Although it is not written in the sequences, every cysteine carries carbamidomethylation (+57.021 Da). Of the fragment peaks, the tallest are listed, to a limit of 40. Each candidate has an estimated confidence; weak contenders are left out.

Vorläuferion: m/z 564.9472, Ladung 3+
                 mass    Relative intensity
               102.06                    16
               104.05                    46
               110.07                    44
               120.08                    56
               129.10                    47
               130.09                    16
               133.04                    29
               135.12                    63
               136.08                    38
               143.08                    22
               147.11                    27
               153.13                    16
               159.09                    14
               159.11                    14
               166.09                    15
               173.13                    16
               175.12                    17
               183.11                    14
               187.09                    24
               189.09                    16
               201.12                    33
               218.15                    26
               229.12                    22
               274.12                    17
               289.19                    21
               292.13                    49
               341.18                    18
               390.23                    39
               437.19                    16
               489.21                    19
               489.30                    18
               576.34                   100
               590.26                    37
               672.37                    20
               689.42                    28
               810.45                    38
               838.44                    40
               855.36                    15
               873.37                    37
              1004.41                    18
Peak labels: y1 = 147.11, y2 = 218.15, y3 = 289.19, y4 = 390.23, y5 = 489.30, y6 = 576.34, y7 = 689.42, b2 = 189.09, b4 = 489.21, b5 = 590.26, b8 = 873.37, b8^2+ = 437.19, b9 = 1004.41, y1-H2O = 129.10, y1-NH3 = 130.09, y2-NH3 = 201.12, b8-H2O = 855.36, internal AA = 143.08, imm(M) = 104.05, imm(H) = 110.07, imm(Y) = 136.08
Putative peptide: TSYHTPADMLSVTAAK
Estimated confidence: 99%
Elemental formula: C73H117N19O25S; Calculated mass: 1691.8189 Da; Mass error: +0.5 ppm; Observed mass: 1691.820 Da; Order not shown by the fragments: T1-S2, Y3-H4, P6-D8

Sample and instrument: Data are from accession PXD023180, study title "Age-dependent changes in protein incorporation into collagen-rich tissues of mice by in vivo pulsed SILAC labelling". The biological material was derived from Mus musculus. Recorded for this sample: treatment: pulsed SILAC heavy lysine diet. Enzyme used for proteolysis: trypsin. The data were collected using HCD fragmentation.